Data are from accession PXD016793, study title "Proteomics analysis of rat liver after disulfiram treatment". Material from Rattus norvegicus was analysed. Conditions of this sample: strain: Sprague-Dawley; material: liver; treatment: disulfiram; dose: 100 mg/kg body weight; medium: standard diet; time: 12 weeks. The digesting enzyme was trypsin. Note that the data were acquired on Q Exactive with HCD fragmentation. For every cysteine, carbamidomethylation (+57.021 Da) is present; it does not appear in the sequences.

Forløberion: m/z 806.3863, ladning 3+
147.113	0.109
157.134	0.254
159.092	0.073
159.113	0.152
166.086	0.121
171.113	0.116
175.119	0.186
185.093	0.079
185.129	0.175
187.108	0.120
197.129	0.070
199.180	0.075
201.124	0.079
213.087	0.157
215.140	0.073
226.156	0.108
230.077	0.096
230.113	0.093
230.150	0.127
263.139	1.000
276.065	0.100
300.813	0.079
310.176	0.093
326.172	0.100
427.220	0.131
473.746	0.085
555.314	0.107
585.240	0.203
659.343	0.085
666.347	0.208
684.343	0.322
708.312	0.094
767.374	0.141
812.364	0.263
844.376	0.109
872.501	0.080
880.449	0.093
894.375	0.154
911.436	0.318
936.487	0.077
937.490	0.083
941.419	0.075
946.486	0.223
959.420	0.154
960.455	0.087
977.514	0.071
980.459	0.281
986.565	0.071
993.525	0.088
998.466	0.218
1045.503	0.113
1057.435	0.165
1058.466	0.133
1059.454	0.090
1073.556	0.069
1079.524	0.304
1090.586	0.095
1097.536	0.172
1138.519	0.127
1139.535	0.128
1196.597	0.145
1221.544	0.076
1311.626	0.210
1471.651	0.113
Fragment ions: internal-VS-CO at 159.113, y1 at 166.086, internal-PD-CO at 185.093, internal-VS at 187.108, internal-LT-H2O at 197.129, internal-PD at 213.087, internal-LT at 215.140, b2 at 230.077, internal-TK at 230.150, y2 at 263.139, internal-DC at 276.065, internal-PDL at 326.172, internal-PDLT at 427.220, y8++ at 473.746, internal-PDLTK at 555.314, b5 at 585.240, b7 at 812.364, b8 at 911.436, y8 at 946.486, b9-H2O at 980.459, b9 at 998.466, b10-H2O at 1079.524, b10 at 1097.536, b11 at 1196.597, y10 at 1221.544, b12 at 1311.626, b13 at 1471.651
Leading candidate: DNFAHVQVSVVDCPDLTKEPF
Confidence in the match: 0.99
Other possibilities: none
Mods: only the fixed ones; Molecular formula: C107H161N27O35S; Theoretical neutral mass: 2416.1369 Da; Precursor mass error: +0.1 ppm; Share of listed intensity explained: 54%; Backbone bonds with an ion: 11 of 20; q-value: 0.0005; Measured neutral mass: 2416.137 Da; Stretches of unproven order: D1-N2, F3-H5, V6-Q7, P14-E19